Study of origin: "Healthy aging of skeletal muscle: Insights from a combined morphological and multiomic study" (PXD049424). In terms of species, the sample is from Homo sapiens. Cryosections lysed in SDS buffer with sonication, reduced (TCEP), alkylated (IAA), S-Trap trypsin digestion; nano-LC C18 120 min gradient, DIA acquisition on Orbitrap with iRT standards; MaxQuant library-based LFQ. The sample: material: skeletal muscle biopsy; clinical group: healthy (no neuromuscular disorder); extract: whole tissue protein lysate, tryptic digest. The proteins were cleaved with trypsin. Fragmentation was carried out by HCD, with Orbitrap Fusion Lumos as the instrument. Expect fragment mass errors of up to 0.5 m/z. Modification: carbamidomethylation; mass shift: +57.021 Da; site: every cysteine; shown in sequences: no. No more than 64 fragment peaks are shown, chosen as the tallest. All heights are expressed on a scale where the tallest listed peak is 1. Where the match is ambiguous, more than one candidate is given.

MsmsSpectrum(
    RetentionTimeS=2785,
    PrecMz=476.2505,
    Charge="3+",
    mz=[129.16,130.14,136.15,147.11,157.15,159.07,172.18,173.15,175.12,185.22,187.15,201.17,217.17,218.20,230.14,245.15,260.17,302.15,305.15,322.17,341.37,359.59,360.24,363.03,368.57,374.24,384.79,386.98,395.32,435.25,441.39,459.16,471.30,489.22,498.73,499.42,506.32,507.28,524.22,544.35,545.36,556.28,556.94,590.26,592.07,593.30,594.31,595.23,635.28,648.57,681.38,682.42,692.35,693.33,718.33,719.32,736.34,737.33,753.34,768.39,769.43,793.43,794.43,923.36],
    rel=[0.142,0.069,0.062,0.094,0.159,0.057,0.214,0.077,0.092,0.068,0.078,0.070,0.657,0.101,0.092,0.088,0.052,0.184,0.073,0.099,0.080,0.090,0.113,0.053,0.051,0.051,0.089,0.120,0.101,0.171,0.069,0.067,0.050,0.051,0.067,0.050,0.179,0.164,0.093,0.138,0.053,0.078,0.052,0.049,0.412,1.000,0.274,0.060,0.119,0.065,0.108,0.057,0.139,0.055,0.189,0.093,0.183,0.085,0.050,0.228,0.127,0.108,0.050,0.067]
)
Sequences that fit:
  MIADDISHGLNLK, 0.99
Modified residues: none
Molecular formula: C61H103N17O20S
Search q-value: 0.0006
From protein: AMP deaminase 1 (AMPD1, P23109)
Protein positions: 587-599
Protein's organism: Homo sapiens
Specificity: one end was not made by the enzyme
Fragment ions: 129.16 is y1-H2O; 147.11 is y1; 217.17 is a2; 245.15 is b2; 260.17 is y2; 341.37 is y6(2+); 374.24 is y3; 384.79 is y7(2+); 441.39 is y8(2+); 498.73 is y9(2+); 544.35 is y5; 545.36 is y5 M+1; 556.28 is y10(2+); 592.07 is y11(2+); 648.57 is y12(2+); 681.38 is y6; 682.42 is y6 M+1; 768.39 is y7; 769.43 is y7 M+1